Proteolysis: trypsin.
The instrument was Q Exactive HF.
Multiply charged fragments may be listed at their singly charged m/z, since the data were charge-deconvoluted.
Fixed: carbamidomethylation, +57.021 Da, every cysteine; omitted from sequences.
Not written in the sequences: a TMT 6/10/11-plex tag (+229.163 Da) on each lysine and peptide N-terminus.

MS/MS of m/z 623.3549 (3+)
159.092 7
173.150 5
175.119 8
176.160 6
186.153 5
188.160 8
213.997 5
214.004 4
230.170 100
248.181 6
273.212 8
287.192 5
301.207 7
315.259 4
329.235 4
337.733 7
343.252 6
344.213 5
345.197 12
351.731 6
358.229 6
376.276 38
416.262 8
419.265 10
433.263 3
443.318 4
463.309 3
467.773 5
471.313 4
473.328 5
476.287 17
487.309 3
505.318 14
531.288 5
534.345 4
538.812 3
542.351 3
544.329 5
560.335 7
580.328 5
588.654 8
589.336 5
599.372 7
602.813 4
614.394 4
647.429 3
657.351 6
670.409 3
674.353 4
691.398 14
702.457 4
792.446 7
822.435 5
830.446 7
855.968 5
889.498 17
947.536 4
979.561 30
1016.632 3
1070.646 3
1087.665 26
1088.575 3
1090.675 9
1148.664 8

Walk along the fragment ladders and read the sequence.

Converting the precursor at m/z 623.3549 (3+) to neutral mass gives 1867.043 Da.

For the y series, read from the C-terminus and start from water plus a proton (19.018):
y1 376.276: +357.258 = K(+229.16)
y2 505.318: +129.042 = E
y3 691.398: +186.080 = W
y4 792.446: +101.048 = T
y5 889.498: +97.052 = P
Subtract the last y ion from the whole peptide (MH+): 978.55 = a gap, left open

b series (read from the N-terminus; start 1.007, a proton):
b1 345.197: +344.190 = D with the terminal +229.16
b2 702.457: +357.260 = K(+229.16)
b4 979.561: +277.104 = tentatively N + Y, order unknown

Putting the steps together: DK<277.104>PTWEK. This is not a full sequence.

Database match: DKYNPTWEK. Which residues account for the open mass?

277.104: YN, 277.106 by calculation
The peptide's calculated mass is 1867.045 Da.

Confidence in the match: 99%
Fragment ions: imm. W at 159.092, cleaved tag at 230.170, b1 at 345.197, b2(2+) at 351.731, y1 at 376.276, b3(2+) at 433.263, y2-H2O at 487.309, y2 at 505.318, b5(2+) at 538.812, b6-H2O(2+) at 580.328, b6(2+) at 589.336, y3 at 691.398, b2 at 702.457, y4 at 792.446, y5 at 889.498, b4 at 979.561